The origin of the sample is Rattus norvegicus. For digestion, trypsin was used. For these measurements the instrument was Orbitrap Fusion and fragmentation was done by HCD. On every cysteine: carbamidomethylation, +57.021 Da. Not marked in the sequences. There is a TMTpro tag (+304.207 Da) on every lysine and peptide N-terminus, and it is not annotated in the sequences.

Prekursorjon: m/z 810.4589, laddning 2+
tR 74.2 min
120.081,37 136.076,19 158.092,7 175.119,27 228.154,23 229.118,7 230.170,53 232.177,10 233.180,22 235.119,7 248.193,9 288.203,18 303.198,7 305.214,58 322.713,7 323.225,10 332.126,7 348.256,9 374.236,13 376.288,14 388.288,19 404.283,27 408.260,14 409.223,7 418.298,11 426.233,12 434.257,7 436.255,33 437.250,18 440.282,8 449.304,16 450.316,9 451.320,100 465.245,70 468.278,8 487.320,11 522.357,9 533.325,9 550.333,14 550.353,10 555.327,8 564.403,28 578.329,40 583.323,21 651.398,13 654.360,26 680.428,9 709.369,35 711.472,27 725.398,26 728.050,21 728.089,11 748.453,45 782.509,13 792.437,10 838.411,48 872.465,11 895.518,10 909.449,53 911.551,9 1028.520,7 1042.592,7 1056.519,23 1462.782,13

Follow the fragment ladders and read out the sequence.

Taking the precursor at m/z 810.4589 with its charge of 2+, we get a neutral mass of 1618.903 Da.

y ladder (C-terminus first), start = water + proton (19.018):
y1 451.320: +432.302 = K(+304.21)
y2 564.403: +113.083 = L/I
y3 711.472: +147.069 = F
y4 782.509: +71.037 = A
y5 911.551: +129.042 = E
y6 1042.592: +131.041 = M
Final y -> MH+: 577.32 = a gap that may be C(+57.02) + L/I, or S + W, after taking off the terminal +304.21 (this step gives no order)

b ladder from the N-terminus, baseline proton = 1.007:
b1 465.245: +464.238 = C(+57.02) with the terminal +304.21
b2 578.329: +113.084 = L/I
b3 709.369: +131.040 = M
b4 838.411: +129.042 = E
b5 909.449: +71.038 = A
b6 1056.519: +147.070 = F
Delta (MH+ - H2O - last b): 545.38 = a gap that may be K(+304.21) + L/I (this step gives no order)

The peptide comes out as CIMEAFIK, calculated mass 1618.907 Da. The masses do not tell L from I, so that choice is not read from the ladders.

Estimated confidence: 99%
What each peak is: [(120.081, "immonium F"), (305.214, "intact tag"), (332.126, "internal MEA"), (437.250, "a1"), (451.320, "y1"), (465.245, "b1"), (550.333, "a2"), (564.403, "y2"), (578.329, "b2"), (709.369, "b3"), (711.472, "y3"), (782.509, "y4"), (838.411, "b4"), (909.449, "b5"), (911.551, "y5"), (1028.520, "a6"), (1042.592, "y6"), (1056.519, "b6")]